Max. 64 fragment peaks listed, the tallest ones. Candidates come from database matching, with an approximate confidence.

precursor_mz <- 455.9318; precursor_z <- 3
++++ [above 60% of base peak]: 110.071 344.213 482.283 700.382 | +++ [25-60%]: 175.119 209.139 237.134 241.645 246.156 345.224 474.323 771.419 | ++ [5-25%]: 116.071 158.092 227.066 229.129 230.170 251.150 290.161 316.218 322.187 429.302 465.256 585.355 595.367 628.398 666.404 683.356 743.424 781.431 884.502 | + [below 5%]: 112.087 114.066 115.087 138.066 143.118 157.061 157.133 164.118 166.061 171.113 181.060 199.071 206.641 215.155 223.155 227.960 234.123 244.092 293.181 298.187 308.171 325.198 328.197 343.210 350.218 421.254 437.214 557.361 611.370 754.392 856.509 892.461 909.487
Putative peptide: [TMT6plex]-NLQDALHVAR - high, 99%
Modifications: a TMT 6/10/11-plex tag on the N-terminus
Chemical formula: C56[13C]4H101N18[15N]O17
Organism: Drosophila melanogaster
Ion assignments: H immonium (110.071), b4 (700.382), y4 (482.283), b1 (344.213), y3 (345.224), y4++ (241.645), y1 (175.119), b5 (771.419), int HV-CO (209.139), int HV (237.134), y2 (246.156), a2 (429.302), y5 (595.367), b3 (585.355), intact tag (230.170), b4-NH3 (683.356), y7 (781.431), y6 (666.404), int LH (251.150), y2-NH3 (229.129), y1-NH3 (158.092), y4-NH3 (465.256), a1 (316.218), b6 (884.502), a5 (743.424), int ALH (322.187), int DALH (437.214), int LHV (350.218), int QD (244.092), y3-NH3 (328.197), a6 (856.509), b5-NH3 (754.392), a3 (557.361), int HVA (308.171), int VA (171.113), y5++ (298.187), R-NH3 immonium (112.087), y8 (909.487), int LH-CO (223.155), int VA-CO (143.118), int ALHV (421.254), y8-NH3 (892.461)

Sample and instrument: Sample species: Drosophila melanogaster. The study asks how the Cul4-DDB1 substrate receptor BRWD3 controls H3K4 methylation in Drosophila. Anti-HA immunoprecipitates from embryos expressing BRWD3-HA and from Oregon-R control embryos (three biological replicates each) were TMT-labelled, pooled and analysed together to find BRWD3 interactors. 18-24 h embryos lysed in NP40 buffer; anti-HA magnetic bead IP; methanol/chloroform precipitation, trypsin digestion, TMT10plex labelling, pooled; MudPIT (C18/SCX) nanoLC-MS/MS with data-dependent HCD on Orbitrap. The digest was prepared with trypsin. The fragmentation method was HCD, and the measurements were made on Orbitrap Fusion.